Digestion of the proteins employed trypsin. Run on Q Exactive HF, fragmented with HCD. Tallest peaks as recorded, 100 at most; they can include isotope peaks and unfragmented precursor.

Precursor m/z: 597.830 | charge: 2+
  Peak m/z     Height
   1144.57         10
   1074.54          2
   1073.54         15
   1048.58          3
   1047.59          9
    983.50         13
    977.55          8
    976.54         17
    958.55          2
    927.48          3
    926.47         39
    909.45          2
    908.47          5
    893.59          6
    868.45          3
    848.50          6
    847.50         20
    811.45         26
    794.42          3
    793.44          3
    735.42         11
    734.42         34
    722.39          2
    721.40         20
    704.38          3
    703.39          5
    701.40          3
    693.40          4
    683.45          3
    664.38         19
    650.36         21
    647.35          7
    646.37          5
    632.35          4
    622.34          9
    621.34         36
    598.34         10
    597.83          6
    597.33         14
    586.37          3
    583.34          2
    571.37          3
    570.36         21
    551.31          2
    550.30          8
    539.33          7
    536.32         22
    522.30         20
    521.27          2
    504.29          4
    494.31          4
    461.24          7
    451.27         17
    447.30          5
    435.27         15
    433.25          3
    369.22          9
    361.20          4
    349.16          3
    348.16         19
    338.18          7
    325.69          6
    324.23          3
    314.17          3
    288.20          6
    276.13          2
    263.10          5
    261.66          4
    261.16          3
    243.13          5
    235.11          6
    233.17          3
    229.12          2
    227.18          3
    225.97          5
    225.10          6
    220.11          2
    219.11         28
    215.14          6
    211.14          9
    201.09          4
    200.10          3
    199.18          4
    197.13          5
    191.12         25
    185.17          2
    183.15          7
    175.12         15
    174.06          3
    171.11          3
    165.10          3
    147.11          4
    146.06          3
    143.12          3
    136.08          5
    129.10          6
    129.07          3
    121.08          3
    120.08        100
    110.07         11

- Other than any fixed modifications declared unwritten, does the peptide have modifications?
  No.

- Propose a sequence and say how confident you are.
  1) FAELIADFIR - confident, 99%

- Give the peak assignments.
  - y1, 175.12
- y2, 288.20
- y3, 435.27
- y4, 550.30
- y5, 621.34
- y6, 734.42
- y7, 847.50
- y8, 976.54
- y9, 1047.59
- b2, 219.11
- b3, 348.16
- b4, 461.24
- y8-18, 958.55
- a2, 191.12
- a4, 433.25
- precursor^2, 597.83
- internal AEL, 314.17
- imm(F), 120.08
- imm(F) isotope, 121.08
- b2 isotope, 220.11
- b3 isotope, 349.16
- y5 isotope, 622.34
- y6 isotope, 735.42
- y7 isotope, 848.50
- y8 isotope, 977.55
Probably co-isolated: HSLLAQAFDFQTFLR (3+, m/z 598.65): b2 225.10, b3 338.18, b4 451.27, b5 522.30, y4 536.32, b6 650.36, y5 664.38, b7 721.40, y6 811.45, y7 926.47, b9 983.50, y8 1073.54, y9 1144.57